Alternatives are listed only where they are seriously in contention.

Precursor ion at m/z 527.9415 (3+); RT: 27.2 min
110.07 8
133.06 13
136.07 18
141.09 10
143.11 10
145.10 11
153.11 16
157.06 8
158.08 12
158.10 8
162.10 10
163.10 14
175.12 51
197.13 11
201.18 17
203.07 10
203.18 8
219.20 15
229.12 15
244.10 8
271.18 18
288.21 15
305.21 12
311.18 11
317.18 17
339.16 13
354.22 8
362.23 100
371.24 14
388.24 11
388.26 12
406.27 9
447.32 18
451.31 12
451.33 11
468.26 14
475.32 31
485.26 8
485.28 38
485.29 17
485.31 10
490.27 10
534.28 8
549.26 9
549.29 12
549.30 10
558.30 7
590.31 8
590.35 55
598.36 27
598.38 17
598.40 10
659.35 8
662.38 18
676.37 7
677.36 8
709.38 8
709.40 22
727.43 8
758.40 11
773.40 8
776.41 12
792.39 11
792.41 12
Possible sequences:
#1 (itraq8)-GLDSDQLNM(ox)LR	99%
Modifications: an iTRAQ 8-plex tag on the N-terminus and oxidation on M9 | Chemical formula: C58[13C]7H112N19[15N]O23S | Bonds covered: 8 of 10 | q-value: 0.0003 | Species: Felis catus | Precursor neutral mass: 1580.803 Da
Fragment annotation: y1 (175.12) | y2-NH3 (271.18) | y2 (288.21) | b1 (362.23) | y3-CH4SO (371.24) | a2 (447.32) | b2 (475.32) | y4 (549.29) | b3 (590.35) | b4-H2O (659.35) | y5 (662.38) | y6-NH3 (773.40) | b5 (792.41)

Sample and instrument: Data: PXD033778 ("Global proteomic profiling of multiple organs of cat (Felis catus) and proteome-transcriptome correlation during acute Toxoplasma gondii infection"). The sample comes from Felis catus. Recorded for this sample: time: 7 days post-infection. Digestion of the proteins employed trypsin. Data were collected on TripleTOF 5600.